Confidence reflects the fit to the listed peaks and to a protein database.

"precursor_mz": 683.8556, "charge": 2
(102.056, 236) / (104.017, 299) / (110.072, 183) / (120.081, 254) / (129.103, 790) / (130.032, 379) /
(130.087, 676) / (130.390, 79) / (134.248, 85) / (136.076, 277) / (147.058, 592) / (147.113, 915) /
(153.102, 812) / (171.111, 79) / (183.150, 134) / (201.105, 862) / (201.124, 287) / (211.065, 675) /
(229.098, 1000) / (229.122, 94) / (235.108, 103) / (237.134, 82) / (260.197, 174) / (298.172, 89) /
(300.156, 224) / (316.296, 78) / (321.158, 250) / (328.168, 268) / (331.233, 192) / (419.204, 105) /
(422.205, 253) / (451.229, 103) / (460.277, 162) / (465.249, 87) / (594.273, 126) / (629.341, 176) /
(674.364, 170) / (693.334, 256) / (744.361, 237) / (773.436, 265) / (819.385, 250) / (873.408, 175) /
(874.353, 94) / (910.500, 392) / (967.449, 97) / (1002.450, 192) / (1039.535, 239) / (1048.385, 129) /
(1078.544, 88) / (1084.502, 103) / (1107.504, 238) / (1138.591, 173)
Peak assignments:
b2	229.098
y1	147.113
a2	201.105
y1-H2O	129.103
y1-NH3	130.087
y8	910.500
b3	328.168
y7	773.436
b6	693.334
y9	1039.535
b10	1107.504
immonium E	102.056
y3	331.233
immonium H	110.072
y2	260.197
y10	1138.591
y6	674.364
y4	460.277
b5	594.273
int. HVVD	451.229
int. HV	237.134
Top candidate: PMVEHVVDEALK (prob. 99%)
Modifications: none | Elemental formula: C60H99N15O19S | Error: +0.3 ppm | Matched intensity: 53% | Backbone bonds with an ion: 9 of 11 | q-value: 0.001 | Residues the ladder does not order: P1-M2, V7-D8

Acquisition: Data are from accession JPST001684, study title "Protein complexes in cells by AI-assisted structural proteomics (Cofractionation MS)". Species: Bacillus subtilis subsp. subtilis str. 168. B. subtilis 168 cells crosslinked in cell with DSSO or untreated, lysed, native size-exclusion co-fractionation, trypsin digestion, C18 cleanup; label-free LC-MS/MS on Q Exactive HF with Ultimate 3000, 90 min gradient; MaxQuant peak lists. The sample: strain: 168. The peptides come from proteins digested with trypsin.